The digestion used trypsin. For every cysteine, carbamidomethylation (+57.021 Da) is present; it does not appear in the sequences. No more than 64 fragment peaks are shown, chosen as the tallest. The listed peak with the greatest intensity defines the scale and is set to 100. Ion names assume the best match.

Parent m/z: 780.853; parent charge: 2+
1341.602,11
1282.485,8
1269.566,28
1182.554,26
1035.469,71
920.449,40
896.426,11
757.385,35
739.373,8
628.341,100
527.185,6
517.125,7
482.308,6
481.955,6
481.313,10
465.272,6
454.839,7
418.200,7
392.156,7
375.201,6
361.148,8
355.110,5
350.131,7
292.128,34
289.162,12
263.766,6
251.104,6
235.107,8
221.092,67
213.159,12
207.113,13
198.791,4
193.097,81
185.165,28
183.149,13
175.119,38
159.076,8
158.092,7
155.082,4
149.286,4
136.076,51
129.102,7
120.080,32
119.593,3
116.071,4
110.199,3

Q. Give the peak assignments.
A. immonium F = 120.080; immonium Y = 136.076; y1-NH3 = 158.092; int(AS) = 159.076; y1 = 175.119; a2 = 193.097; int(YA-CO) = 207.113; b2 = 221.092; int(YA) = 235.107; y2 = 289.162; b3 = 292.128; b4-H2O = 361.148; y3 = 418.200; y5 = 628.341; y6-H2O = 739.373; y6 = 757.385; y7 = 920.449; y8 = 1035.469; y9 = 1182.554; y10 = 1269.566

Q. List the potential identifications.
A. GYASFDYEPIENR
Reliability: 0.99

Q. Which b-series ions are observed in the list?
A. b2 and b3.

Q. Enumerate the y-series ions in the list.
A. y1, y2, y3, y5, y6, y7, y8, y9 and y10.

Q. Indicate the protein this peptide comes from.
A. Elongation factor 4 (lepA, O25122, Helicobacter pylori), residues 471 to 483.